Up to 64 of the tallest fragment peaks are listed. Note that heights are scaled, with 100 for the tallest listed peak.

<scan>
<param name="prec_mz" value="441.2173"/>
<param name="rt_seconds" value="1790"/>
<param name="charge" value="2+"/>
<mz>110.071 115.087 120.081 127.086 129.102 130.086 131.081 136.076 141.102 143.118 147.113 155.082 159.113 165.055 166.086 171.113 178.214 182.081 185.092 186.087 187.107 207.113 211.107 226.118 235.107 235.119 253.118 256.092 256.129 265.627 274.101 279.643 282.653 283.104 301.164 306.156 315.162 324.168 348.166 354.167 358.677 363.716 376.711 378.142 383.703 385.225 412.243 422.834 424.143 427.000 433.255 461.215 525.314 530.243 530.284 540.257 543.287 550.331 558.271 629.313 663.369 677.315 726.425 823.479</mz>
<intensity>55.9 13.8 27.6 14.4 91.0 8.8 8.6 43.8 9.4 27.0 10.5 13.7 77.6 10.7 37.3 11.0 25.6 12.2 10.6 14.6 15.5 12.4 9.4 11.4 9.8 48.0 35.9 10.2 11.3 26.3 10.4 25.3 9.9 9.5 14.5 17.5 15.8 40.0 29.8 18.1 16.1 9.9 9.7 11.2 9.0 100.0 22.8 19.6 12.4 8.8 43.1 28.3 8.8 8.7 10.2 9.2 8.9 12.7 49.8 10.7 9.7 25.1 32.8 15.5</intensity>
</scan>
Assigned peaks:
- y1, 166.086
- y2, 253.118
- y4, 461.215
- y6 2+, 348.166
- b2, 187.107
- b3, 324.168
- b5 2+, 279.643
- b6, 629.313
- b6 2+, 315.162
- b7 2+, 358.677
- y2-H2O, 235.107
- y5-H2O, 540.257
- y6-H2O, 677.315
- b3-H2O, 306.156
- a2, 159.113
- immonium H, 110.071
- immonium F, 120.081
Interpretation: SVHPHASF
Match confidence: 99%
Elemental formula: C40H56N12O11 | Error: +1.0 ppm | Share of listed intensity explained: 34% | Cleavages seen: 6 of 7 | Protein: H2.0-like homeobox protein (HLX, Q14774) | Location: 78-85 | Organism: Homo sapiens | Stretches of unproven order: S1-V2

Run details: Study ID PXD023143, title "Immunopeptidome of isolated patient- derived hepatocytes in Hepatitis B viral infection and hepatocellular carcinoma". The material is from Homo sapiens. Sample details: extract: HLA-I bound peptides (immunoprecipitation). Enzyme field: none; sample not digested. Fragmentation: HCD; instrument: Orbitrap Fusion Lumos.